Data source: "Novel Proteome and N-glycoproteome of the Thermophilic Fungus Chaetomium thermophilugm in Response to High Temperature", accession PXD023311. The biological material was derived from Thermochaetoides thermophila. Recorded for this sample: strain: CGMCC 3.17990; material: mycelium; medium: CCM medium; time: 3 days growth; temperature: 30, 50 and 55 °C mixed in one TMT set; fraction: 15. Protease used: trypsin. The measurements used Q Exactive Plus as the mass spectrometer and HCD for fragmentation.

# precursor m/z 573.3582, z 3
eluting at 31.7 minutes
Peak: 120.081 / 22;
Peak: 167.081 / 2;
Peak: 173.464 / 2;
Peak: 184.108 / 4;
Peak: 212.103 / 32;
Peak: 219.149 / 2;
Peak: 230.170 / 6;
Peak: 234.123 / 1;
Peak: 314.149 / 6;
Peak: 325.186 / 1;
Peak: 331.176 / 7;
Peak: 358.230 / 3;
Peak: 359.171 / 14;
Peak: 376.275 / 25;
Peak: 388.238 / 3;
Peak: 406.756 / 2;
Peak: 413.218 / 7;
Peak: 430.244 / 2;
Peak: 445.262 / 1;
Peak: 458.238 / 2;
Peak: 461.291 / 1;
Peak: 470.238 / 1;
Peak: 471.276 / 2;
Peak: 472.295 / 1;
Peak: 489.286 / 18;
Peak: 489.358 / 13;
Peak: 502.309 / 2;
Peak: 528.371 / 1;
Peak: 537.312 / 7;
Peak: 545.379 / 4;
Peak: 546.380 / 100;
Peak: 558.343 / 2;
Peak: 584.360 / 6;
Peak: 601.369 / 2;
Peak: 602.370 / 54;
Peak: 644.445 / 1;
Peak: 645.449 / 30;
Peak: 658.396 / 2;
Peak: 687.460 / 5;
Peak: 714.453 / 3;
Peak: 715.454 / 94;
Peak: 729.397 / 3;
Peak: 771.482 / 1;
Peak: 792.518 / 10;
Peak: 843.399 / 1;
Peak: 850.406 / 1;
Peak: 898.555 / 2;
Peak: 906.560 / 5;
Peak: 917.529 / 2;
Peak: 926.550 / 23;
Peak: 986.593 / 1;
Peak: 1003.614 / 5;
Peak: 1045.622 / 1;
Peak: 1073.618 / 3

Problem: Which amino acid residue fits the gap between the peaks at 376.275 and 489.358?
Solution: The gap is 113.083, which matches leucine or isoleucine (L/I), residue mass 113.084.

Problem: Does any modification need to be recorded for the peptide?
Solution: Yes, the peptide has a TMT 6/10/11-plex tag on the N-terminus and a TMT 6/10/11-plex tag on K12.

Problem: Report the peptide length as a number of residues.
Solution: Residues: 12.

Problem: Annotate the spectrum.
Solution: 376.275 = y1+ +K(+229.16); 489.358 = y2+ +L; 546.380 = y3+ +G; 645.449 = y4+ +V; 792.518 = y5+ +F; 906.560 = y6+ +N; 1003.614 = y7+ +P; 502.309 = y7++; 388.238 = b2+ +(+229.16)-SA; 489.286 = b3+ +T; 602.370 = b4+ +I; 715.454 = b5+ +L; 926.550 = b7+ +PN; 1073.618 = b8+ +F; 528.371 = y3-H2O+; 986.593 = y7-NH3+; 471.276 = b3-H2O+; 584.360 = b4-H2O+; 461.291 = a3+; 687.460 = a5+; 898.555 = a7+; 1045.622 = a8+; 184.108 = internal PN-CO; 212.103 = internal PN; 325.186 = internal LPN; 359.171 = internal PNF; 458.238 = internal PNFV; 120.081 = imm F; 230.170 = cleaved tag

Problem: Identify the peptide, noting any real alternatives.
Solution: (+229.16)-SATILPNFVGLK(+229.16)
How sure: high, 99%

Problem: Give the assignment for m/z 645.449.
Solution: m/z 645.449 corresponds to y4+, i.e. the last 4 residues (VGLK), charge 1+.

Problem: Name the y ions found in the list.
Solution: y1, y2, y3, y4, y5, y6 and y7.